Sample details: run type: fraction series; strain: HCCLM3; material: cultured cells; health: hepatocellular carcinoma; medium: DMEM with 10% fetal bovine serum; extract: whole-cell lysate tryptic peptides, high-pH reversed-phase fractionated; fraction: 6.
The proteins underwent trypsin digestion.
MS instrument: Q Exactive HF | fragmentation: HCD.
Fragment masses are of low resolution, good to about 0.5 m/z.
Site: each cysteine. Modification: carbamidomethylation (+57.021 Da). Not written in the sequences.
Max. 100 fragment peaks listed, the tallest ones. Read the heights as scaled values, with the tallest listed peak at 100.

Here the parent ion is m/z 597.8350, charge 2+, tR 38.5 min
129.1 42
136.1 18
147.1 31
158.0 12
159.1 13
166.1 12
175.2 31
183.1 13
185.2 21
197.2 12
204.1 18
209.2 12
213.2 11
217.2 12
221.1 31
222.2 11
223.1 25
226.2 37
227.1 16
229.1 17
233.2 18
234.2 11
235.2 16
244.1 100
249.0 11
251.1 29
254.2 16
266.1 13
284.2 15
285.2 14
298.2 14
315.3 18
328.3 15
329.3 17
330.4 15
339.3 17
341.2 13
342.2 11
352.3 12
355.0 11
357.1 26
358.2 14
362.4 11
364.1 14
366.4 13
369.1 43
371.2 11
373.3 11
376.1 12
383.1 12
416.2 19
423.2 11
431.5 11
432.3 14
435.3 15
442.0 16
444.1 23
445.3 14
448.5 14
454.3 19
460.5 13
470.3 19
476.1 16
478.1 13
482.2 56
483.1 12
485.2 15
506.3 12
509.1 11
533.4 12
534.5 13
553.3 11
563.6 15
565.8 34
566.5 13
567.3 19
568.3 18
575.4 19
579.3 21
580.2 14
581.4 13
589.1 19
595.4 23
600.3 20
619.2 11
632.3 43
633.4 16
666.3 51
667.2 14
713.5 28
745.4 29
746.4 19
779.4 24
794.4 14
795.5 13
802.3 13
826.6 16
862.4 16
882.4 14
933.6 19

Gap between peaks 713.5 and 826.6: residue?
The two peaks differ by 113.1; this matches leucine or isoleucine (L/I), residue mass 113.1.

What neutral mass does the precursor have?
The calculation (m/z − 1.00728) × 2 returns 1193.655 Da.

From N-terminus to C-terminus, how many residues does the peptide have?
Peptide length = 11 residues.

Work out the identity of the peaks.
147.1 -> y1 +K, 244.1 -> y2 +P, 416.2 -> y4 +TA, 600.3 -> y6 +AI, 713.5 -> y7 +L, 826.6 -> y8 +L, 369.1 -> b3 +CAH, 482.2 -> b4 +L, 595.4 -> b5 +L, 666.3 -> b6 +A, 779.4 -> b7 +I, 129.1 -> y1-H2O, 226.2 -> y2-H2O, 204.1 -> a2, 341.2 -> a3, 454.3 -> a4, 483.1 -> b4 isotope, 667.2 -> b6 isotope

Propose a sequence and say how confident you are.
CAHLLAITAPK - 99%

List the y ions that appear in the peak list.
y1, y2, y4, y6, y7 and y8.